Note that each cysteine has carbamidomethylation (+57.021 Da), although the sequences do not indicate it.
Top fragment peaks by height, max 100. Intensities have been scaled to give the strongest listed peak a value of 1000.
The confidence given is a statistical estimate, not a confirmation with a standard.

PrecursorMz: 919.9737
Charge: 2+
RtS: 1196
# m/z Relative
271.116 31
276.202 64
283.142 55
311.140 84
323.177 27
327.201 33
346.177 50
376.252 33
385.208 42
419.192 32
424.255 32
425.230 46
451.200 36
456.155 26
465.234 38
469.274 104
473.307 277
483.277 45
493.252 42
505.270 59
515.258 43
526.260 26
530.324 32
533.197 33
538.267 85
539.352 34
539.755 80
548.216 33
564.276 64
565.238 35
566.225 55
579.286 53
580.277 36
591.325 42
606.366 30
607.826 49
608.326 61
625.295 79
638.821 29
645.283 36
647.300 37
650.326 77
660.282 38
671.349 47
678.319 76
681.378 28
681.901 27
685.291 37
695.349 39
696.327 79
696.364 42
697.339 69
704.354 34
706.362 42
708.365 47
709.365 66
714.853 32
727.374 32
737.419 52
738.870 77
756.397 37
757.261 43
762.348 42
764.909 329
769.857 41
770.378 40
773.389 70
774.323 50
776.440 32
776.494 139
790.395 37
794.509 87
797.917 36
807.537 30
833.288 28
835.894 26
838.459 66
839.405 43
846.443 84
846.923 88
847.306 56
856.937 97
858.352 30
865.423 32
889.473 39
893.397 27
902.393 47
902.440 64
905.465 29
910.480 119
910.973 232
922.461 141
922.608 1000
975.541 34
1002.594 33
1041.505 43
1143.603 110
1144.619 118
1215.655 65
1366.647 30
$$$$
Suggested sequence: FYLNSAPAHTTYPTKK
Chance of being right: 99%
Modified residues: none
Formula: C86H127N21O24
Precursor mass error: -1.9 ppm
Intensity explained: 30%
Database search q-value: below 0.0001
From protein: 4-deoxy-L-threo-5-hexosulose-uronate ketol-isomerase (kduI, A0A444VSE4)
Observed mass: 1837.933 Da
Stretches of unproven order: P7-A8, T11-Y12, T14-K15
Marked peaks:
a2	283.142
b2	311.140
int(PTK)	327.201
y3	376.252
y4	473.307
b4	538.267
y11^2+	607.826
y11^2+ 13C	608.326
b5	625.295
b6-H2O	678.319
b6	696.327
y13^2+	708.365
y6	737.419
y14-NH3^2+	756.397
y14^2+	764.909
y7	838.459
y15^2+	846.443
b15^2+	846.923
p-H2O^2+	910.973
y8	975.541
y10	1143.603
b12	1366.647

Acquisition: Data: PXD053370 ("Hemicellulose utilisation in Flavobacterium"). Organism(s): Flavobacterium sp. F52. Conditions of this sample: strain: DSM2064 (UW101); material: whole cells; medium: minimal A medium with xyloglucan. Digested with trypsin. Instrument: Orbitrap Fusion.